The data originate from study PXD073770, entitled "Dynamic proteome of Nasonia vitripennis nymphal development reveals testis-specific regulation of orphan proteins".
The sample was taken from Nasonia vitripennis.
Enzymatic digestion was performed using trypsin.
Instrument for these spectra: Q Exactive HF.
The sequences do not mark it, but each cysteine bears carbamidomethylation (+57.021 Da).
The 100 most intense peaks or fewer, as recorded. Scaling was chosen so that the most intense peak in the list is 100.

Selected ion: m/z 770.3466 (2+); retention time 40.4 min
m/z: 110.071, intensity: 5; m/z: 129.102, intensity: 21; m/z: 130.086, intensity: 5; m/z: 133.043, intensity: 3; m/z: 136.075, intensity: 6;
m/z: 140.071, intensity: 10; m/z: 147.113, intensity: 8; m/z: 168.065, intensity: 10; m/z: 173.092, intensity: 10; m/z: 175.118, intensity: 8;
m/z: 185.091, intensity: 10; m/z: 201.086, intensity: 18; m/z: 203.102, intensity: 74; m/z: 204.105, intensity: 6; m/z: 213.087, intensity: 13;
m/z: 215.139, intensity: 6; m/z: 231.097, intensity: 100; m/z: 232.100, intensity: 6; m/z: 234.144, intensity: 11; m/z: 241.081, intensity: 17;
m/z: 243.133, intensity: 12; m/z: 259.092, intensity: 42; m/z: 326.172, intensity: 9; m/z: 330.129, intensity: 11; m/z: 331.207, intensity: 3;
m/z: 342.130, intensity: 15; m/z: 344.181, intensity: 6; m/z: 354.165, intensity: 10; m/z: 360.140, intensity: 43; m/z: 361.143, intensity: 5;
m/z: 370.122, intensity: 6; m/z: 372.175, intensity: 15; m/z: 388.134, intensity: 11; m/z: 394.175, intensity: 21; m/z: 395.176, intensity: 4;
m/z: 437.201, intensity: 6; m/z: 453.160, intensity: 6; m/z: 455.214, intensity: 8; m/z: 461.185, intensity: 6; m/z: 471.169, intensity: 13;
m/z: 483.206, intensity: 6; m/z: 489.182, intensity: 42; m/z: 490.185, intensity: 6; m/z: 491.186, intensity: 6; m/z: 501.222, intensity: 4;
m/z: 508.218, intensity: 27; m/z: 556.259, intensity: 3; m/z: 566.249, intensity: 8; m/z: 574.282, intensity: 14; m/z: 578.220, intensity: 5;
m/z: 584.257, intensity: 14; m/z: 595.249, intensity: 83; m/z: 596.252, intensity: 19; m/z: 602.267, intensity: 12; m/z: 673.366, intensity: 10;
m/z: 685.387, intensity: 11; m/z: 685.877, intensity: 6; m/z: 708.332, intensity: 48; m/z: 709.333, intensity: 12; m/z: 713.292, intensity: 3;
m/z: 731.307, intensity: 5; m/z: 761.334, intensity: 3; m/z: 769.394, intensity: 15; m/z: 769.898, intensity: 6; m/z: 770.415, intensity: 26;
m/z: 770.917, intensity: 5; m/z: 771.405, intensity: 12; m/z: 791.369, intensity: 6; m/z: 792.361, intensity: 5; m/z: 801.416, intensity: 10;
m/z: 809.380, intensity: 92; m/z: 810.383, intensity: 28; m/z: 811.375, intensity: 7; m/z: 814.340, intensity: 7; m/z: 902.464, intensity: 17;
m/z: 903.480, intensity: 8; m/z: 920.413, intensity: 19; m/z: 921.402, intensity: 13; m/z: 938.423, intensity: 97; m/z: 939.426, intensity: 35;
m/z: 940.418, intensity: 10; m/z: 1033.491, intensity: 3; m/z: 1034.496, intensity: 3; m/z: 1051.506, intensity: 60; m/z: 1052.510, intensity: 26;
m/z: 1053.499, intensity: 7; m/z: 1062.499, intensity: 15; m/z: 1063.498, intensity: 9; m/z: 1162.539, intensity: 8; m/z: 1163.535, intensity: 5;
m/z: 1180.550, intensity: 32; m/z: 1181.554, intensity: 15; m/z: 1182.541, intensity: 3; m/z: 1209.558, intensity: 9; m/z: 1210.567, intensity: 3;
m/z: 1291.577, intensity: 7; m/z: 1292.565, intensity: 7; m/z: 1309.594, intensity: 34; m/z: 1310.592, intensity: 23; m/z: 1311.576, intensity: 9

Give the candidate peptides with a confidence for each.
TEEELETLSNCSK
P(correct): 0.99

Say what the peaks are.
231.097 b2 | 938.423 y8 | 809.380 y7 | 595.249 y5 | 203.102 a2 | 1051.506 y9 | 708.332 y6 | 360.140 b3 | 489.182 b4 | 259.092 int(EE) | 939.426 y8 13C | 1309.594 y11 | 1180.550 y10 | 810.383 y7 13C | 508.218 y4 | 1052.510 y9 13C | 1310.592 y11 13C | 129.102 y1-H2O | 394.175 y3 | 596.252 y5 13C | 920.413 y8-H2O | 241.081 int(EE-H2O) | 1181.554 y10 13C | 342.130 b3-H2O | 372.175 int(EEL) | 584.257 b5-H2O | 213.087 b2-H2O | 471.169 b4-H2O | 921.402 y8-NH3 | 602.267 b5 | 243.133 int(EL) | 709.333 y6 13C | 388.134 int(EEE) | 234.144 y2 | 354.165 int(EEL-H2O) | 326.172 int(LET-H2O) | 147.113 y1 | 1162.539 y10-H2O | 1292.565 y11-NH3 | 1291.577 y11-H2O | 814.340 b7-H2O | 490.185 b4 13C | 215.139 int(TL) | 232.100 b2 13C | 344.181 int(LET) | 370.122 int(EEE-H2O) | 461.185 a4 | 204.105 a2 13C | 791.369 y7-H2O | 792.361 y7-NH3 | 130.086 y1-NH3 | 1163.535 y10-H2O 13C | 578.220 y5-NH3 | 731.307 b6 | 361.143 b3 13C | 501.222 int(EEEL) | 395.176 y3 13C | 1034.496 y9-H2O 13C | 761.334 precursor-H2O^2 | 1033.491 y9-H2O | 713.292 b6-H2O | 133.043 C(cam) immonium